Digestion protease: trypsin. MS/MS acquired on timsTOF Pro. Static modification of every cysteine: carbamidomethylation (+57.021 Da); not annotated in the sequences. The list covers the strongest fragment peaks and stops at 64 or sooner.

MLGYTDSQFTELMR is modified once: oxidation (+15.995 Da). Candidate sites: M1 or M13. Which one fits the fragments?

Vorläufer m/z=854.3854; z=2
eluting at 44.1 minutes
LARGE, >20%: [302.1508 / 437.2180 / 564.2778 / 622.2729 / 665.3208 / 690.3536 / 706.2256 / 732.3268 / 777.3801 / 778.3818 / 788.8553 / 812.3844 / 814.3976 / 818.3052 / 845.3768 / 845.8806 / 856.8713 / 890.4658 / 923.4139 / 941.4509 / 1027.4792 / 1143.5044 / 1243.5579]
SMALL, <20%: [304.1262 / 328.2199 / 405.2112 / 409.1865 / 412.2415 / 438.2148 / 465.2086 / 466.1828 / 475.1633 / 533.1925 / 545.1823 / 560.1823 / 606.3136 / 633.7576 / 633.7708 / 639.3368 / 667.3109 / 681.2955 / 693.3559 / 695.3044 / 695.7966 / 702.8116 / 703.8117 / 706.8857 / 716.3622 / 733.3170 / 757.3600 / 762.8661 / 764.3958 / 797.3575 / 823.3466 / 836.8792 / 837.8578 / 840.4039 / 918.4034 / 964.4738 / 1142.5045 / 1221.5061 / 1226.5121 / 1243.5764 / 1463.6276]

The modification resides on M13; written in full, MLGYTDSQFTELM(ox)R. Ion(s) y5 at 665.3208, y6 at 812.3844 and y8 at 1027.4792: match for M13, no match for M1.

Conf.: 0.99
Fragment assignments: b3 at 302.1508; a4 at 437.2180; b4 at 465.2086; y4 at 564.2778; y10²⁺ at 622.2729; y5 at 665.3208; b6 at 681.2955; y11-NH3²⁺ at 695.3044; y11²⁺ at 703.8117; y12²⁺ at 732.3268; y13²⁺ at 788.8553; y6 at 812.3844; p-H2O²⁺ at 845.3768; p-NH3²⁺ at 845.8806; y7-NH3 at 923.4139; y8 at 1027.4792; y9 at 1142.5045; y10-NH3 at 1226.5121; y10 at 1243.5579; y12 at 1463.6276